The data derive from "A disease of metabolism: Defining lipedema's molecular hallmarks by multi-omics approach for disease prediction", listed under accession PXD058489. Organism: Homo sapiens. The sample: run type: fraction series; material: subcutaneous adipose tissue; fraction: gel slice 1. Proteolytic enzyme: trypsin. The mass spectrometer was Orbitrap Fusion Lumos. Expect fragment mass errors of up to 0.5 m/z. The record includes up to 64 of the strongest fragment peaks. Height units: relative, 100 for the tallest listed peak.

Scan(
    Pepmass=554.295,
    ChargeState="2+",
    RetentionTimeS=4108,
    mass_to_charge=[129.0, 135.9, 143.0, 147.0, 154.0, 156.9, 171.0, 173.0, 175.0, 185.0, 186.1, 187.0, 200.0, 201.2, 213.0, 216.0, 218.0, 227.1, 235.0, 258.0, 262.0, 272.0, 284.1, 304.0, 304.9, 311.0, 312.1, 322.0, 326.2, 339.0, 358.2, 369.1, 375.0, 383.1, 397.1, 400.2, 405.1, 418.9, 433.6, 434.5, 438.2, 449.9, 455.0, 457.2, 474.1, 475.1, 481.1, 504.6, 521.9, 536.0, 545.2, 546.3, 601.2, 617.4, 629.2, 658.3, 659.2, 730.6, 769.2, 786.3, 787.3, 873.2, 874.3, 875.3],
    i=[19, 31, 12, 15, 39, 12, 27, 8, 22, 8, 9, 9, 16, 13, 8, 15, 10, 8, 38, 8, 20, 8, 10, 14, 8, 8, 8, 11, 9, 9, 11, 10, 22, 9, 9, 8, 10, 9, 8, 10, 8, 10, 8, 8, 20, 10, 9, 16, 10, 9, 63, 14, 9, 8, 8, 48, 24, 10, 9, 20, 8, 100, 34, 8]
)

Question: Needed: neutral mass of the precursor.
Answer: 1106.575 Da, the result of (m/z minus 1.00728) times 2.

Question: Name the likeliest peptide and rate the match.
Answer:
#1 SM(+15.99)SQLAVLSR: confident

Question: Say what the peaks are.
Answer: 156.9 y1-H2O, 175.0 y1, 235.0 b2, 262.0 y2, 304.0 b3-H2O, 322.0 b3, 375.0 y3, 457.2 y4-NH3, 474.1 y4, 658.3 y6, 659.2 y6+i, 786.3 y7, 787.3 y7+i, 873.2 y8, 874.3 y8+i

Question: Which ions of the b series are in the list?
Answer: b2 and b3.

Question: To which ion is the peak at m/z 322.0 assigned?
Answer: Peak at m/z 322.0, assigned b3: the first 3 residues (SMS), charge 1+.

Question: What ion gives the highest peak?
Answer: The ion at m/z 873.2 is y8, corresponding to the last 8 residues (SQLAVLSR), charge 1+.

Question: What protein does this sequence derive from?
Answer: Ubiquitin carboxyl-terminal hydrolase 47 (USP47, Q96K76), residues 1221 to 1230.